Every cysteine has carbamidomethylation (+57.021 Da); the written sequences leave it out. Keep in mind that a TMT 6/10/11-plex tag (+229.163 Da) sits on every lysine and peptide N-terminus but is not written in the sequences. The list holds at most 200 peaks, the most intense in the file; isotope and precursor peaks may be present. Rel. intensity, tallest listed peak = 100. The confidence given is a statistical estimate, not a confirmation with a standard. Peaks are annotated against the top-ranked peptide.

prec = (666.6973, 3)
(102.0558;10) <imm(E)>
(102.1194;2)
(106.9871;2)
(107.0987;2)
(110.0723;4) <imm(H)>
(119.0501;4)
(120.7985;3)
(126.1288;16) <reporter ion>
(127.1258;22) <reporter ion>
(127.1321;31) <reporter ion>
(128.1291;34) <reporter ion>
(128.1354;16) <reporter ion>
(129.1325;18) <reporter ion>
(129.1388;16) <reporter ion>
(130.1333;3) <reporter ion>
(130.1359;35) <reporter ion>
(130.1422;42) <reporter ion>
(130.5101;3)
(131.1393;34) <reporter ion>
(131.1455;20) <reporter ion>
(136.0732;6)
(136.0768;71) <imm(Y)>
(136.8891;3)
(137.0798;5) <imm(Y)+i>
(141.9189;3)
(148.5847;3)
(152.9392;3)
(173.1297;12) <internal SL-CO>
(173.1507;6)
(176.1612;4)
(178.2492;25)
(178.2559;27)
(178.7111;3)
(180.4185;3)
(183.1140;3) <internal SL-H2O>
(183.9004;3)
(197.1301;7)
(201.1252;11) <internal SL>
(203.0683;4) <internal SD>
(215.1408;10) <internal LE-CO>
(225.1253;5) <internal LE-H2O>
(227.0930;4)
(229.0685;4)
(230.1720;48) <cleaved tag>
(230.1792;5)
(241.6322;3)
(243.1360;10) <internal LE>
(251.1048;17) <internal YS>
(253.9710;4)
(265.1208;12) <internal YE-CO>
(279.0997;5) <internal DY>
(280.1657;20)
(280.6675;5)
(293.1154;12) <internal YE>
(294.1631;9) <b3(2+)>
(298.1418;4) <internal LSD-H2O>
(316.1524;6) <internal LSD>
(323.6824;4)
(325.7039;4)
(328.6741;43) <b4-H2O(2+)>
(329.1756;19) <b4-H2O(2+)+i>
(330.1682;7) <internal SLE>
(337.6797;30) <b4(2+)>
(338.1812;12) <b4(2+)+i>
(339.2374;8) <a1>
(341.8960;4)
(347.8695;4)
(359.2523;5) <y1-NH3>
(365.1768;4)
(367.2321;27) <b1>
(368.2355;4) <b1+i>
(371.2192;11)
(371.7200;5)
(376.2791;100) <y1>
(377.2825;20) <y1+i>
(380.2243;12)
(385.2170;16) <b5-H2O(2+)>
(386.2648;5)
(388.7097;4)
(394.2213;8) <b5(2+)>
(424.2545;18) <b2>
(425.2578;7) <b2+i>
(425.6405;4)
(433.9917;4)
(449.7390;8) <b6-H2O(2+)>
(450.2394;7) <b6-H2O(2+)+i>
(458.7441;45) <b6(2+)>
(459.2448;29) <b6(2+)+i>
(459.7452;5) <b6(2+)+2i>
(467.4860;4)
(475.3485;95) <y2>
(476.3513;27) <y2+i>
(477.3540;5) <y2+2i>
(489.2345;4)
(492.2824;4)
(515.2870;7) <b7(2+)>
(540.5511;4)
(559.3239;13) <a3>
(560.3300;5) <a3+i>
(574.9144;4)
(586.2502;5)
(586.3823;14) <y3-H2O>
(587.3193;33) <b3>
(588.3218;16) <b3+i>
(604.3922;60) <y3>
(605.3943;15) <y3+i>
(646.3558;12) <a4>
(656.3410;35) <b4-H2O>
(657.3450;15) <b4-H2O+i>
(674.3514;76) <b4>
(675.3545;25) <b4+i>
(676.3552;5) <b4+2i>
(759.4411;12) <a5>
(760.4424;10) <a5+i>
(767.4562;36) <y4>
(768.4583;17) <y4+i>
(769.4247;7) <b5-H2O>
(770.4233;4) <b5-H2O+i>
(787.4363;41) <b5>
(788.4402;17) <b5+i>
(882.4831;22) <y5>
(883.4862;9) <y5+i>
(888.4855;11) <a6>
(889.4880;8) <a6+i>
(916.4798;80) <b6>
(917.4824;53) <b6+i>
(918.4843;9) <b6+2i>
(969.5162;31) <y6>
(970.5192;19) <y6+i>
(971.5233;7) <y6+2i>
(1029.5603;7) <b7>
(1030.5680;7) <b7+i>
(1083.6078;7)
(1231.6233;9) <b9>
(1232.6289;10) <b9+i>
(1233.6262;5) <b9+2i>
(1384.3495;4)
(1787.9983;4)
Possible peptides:
  HGYSLELSDYEVK 99%
Formula: C85[13C]8H142N18[15N]2O28
Error: +9.5 ppm
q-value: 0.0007
Protein: DUF362 domain-containing protein (Dhaf_0920, B8FY96)
Residues: 259-271
Species: Desulfitobacterium hafniense
Neutral mass: 1997.070 Da

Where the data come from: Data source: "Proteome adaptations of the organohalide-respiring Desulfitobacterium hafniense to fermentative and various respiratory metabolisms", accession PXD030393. Sample from Desulfitobacterium hafniense DCB-2. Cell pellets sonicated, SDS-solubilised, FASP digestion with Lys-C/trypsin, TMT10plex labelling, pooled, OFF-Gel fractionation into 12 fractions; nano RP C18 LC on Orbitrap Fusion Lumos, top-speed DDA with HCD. Experimental condition: strain: DCB-2; material: cells; extract: OFF-Gel peptide fraction; fraction: 03. Proteins were proteolysed with trypsin. Note that the data were acquired on Orbitrap Fusion Lumos with HCD fragmentation.